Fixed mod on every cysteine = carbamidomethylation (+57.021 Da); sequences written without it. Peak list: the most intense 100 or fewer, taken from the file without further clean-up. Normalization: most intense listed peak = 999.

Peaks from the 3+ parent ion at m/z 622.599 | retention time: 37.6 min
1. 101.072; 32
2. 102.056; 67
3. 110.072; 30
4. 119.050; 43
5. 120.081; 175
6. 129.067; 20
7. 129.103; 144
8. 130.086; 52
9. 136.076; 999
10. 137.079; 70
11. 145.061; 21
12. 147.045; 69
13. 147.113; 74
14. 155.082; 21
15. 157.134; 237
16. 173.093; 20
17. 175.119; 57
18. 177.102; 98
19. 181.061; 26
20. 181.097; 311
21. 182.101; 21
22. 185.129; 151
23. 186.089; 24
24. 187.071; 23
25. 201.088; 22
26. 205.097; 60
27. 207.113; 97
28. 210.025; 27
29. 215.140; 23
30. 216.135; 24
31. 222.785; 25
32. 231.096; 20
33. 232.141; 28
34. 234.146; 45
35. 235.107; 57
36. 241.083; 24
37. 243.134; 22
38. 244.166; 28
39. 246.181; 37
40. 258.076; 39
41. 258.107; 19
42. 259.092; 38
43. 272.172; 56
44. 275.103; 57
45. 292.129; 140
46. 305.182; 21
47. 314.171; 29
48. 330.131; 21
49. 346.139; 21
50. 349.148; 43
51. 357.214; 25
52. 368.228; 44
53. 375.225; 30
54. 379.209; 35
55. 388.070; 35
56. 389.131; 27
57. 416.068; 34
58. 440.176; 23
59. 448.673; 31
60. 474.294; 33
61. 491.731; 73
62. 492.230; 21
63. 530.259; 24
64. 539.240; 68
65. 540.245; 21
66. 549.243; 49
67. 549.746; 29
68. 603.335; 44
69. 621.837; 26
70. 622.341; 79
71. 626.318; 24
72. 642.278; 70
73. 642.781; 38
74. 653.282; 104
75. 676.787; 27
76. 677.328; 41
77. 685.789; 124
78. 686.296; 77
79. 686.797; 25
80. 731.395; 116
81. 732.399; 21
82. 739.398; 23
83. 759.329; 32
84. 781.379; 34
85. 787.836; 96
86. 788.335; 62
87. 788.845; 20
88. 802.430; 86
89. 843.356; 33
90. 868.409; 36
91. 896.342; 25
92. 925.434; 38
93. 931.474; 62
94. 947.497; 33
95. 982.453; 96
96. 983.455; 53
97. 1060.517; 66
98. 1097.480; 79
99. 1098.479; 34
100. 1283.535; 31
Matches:
  YQGFSGEDGGSKNCFGR, secure, 99%
PTMs: only the fixed ones
Elemental formula: C78H112N24O28S
Cleavages seen: 14 of 16
From protein: Mitochondrial ribosome-associated GTPase 2 (MTG2, Q9H4K7)
Protein positions: 132-148
Species: Homo sapiens
Precursor neutral mass: 1864.775 Da
Stretches of unproven order: Y1-Q2, G6-E7
Fragment annotation:
* 101.072 = immonium Q
* 102.056 = immonium E
* 120.081 = immonium F
* 136.076 = immonium Y
* 137.079 = immonium Y M+1
* 145.061 = internal-SG
* 175.119 = y1
* 177.102 = internal-GF-CO
* 186.089 = internal-QG
* 187.071 = internal-GE
* 205.097 = internal-GF
* 207.113 = internal-FS-CO
* 216.135 = internal-SK
* 232.141 = y2
* 235.107 = internal-FS
* 275.103 = b2-NH3
* 292.129 = b2
* 349.148 = b3
* 379.209 = y3
* 389.131 = internal-SGED
* 491.731 = y9++
* 492.230 = y9++ M+1
* 539.240 = y4
* 540.245 = y4 M+1
* 549.243 = y10++
* 549.746 = y10++ M+1
* 642.278 = y12++
* 642.781 = y12++ M+1
* 653.282 = y5
* 676.787 = y13-H2O++
* 685.789 = y13++
* 686.296 = y13++ M+1
* 686.797 = y13++ M+2
* 759.329 = y14++
* 781.379 = y6
* 787.836 = y15++
* 788.335 = y15++ M+1
* 843.356 = y16-NH3++
* 868.409 = y7
* 925.434 = y8
* 982.453 = y9
* 983.455 = y9 M+1
* 1097.480 = y10
* 1098.479 = y10 M+1
* 1283.535 = y12

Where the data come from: Species: Homo sapiens. Experimental condition: material: colon tissue; method: LC-MS/MS, Q Exactive HF. Digestion: trypsin. Fragmented using HCD.